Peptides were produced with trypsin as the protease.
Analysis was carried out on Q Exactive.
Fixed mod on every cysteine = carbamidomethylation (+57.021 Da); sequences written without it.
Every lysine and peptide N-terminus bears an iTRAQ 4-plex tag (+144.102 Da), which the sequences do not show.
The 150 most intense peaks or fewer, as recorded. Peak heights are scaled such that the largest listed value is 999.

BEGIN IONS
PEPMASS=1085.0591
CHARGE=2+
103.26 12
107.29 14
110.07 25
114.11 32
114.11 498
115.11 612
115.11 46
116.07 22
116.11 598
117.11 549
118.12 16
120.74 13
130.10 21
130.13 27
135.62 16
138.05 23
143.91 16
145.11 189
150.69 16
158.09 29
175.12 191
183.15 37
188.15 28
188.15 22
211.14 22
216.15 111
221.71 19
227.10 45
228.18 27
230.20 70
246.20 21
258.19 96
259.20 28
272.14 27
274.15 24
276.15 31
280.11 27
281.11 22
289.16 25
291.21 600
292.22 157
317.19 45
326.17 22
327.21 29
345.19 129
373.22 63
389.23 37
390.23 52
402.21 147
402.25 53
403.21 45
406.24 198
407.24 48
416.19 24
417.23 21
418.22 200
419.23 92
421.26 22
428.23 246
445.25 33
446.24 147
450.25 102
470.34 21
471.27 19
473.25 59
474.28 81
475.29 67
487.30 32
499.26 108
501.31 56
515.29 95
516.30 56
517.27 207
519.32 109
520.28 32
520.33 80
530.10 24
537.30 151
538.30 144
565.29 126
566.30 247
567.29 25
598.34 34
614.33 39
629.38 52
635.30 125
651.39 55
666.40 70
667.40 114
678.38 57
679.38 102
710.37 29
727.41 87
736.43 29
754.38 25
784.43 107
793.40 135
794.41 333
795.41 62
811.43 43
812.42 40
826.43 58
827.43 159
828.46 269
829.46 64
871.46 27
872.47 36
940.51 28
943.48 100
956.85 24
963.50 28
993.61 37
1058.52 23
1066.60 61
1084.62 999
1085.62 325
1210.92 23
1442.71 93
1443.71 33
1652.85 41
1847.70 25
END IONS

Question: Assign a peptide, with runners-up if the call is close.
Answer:
- AETAPLPTSVDDTPEVLNR, very high

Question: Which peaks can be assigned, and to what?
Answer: reporter ion 115.11, reporter ion 116.11, reporter ion 117.11, reporter ion 114.11, y7 828.46, b3-H2O 428.23, b4 517.27, y1 175.12, cleaved tag 145.11, b3 446.24, b2 345.19, b1 216.15, b4-H2O 499.26, y8 943.48, b13 1442.71, b6 727.41, y7 iso1 829.46, y4 501.31, y3 402.25, reporter ion 115.11, a2 317.19, y7-NH3 811.43, y15 1652.85, b5 614.33, b13 iso1 1443.71, reporter ion 114.11, y1-NH3 158.09, a1 188.15, y2-NH3 272.14, y2 289.16, y9 1058.52, int(PEV) 326.17, reporter ion iso1 118.12

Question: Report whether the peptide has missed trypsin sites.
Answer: It has none.

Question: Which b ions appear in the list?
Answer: b1, b2, b3, b4, b5, b6 and b13.

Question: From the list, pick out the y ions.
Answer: y1, y2, y3, y4, y7, y8, y9 and y15.

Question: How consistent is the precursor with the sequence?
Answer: Taking 1085.0614 as the calculated m/z, the error equals -2.1 ppm.